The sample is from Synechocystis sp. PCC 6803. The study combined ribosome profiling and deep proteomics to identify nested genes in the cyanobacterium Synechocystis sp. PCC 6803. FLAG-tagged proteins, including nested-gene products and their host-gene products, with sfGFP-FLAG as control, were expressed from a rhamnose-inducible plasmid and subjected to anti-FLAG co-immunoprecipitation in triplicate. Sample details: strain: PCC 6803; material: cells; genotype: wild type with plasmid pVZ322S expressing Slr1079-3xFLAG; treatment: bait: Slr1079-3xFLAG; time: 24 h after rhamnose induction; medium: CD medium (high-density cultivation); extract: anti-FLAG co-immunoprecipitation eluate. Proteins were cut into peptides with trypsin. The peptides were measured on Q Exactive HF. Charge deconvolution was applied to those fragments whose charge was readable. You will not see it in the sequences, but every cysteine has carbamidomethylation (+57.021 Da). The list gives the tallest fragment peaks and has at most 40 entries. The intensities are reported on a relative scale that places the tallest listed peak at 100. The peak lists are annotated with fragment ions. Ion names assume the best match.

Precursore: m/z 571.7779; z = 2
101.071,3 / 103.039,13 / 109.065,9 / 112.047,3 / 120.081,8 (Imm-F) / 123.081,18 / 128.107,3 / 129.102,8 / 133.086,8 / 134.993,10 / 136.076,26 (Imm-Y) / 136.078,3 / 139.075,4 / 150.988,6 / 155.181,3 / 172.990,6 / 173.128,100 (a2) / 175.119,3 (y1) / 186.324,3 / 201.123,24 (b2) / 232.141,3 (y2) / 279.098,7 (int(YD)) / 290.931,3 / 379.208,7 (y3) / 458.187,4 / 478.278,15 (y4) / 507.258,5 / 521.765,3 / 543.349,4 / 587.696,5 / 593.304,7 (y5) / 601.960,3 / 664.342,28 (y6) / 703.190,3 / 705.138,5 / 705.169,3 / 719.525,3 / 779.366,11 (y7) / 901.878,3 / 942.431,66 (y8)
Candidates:
1. TVYDADVFGR, high, 99%
PTMs: none | Theoretical neutral mass: 1141.5404 Da | Precursor mass error: +0.8 ppm | Share of listed intensity explained: 68% | Cleavages seen: 8 of 9 | Protein match: Slr1273 protein (slr1273, P74185) | Residues: 75-84 | Precursor neutral mass: 1141.541 Da | Order not fixed by the main ion series: T1-V2